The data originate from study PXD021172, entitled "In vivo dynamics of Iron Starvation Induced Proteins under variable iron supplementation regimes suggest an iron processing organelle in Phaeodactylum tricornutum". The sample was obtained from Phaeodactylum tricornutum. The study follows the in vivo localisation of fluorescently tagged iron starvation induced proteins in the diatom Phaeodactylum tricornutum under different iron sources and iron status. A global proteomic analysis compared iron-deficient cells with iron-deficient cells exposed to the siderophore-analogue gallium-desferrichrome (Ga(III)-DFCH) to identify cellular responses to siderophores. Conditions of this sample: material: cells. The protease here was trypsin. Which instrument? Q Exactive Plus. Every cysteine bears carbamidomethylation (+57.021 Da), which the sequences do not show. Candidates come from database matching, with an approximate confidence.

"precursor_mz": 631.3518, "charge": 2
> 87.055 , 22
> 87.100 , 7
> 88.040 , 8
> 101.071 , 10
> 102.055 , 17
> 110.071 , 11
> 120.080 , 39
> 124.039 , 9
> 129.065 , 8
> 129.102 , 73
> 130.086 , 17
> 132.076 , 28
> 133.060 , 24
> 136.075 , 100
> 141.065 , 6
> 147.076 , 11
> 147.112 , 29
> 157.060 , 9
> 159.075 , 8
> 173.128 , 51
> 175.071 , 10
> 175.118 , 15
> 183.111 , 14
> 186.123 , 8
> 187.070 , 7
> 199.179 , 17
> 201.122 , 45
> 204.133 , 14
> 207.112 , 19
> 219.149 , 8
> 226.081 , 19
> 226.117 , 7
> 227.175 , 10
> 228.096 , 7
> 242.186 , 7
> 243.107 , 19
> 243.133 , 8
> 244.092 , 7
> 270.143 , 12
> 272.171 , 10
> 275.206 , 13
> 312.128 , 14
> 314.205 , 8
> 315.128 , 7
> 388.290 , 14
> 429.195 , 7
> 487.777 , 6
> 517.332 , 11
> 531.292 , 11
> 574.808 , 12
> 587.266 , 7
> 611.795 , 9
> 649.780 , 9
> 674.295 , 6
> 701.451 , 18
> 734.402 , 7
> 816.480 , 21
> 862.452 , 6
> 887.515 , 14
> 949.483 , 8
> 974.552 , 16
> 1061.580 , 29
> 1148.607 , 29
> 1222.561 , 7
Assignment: ISSSADALEIKK
Probability: 99%
PTMs: none | Calculated monoisotopic mass: 1260.6925 Da | Precursor error: -2.8 ppm | Share of listed intensity explained: 45% | Backbone bonds with an ion: 10 of 11 | Protein match: Thioredoxin domain-containing protein (PHATR_10518, B5Y5U2) | Protein's organism: Phaeodactylum tricornutum | Observed mass: 1260.689 Da
Interpreted peaks: imm D = 88.040 | imm E = 102.055 | y1-H2O = 129.102 | y1-NH3 = 130.086 | y1 = 147.112 | a2 = 173.128 | b2-H2O = 183.111 | b2 = 201.122 | b3-H2O = 270.143 | y2 = 275.206 | y3 = 388.290 | int. DALE = 429.195 | y9++ = 487.777 | y4 = 517.332 | y10++ = 531.292 | y11++ = 574.808 | y6 = 701.451 | y7 = 816.480 | y8 = 887.515 | y9 = 974.552 | y10 = 1061.580 | y11 = 1148.607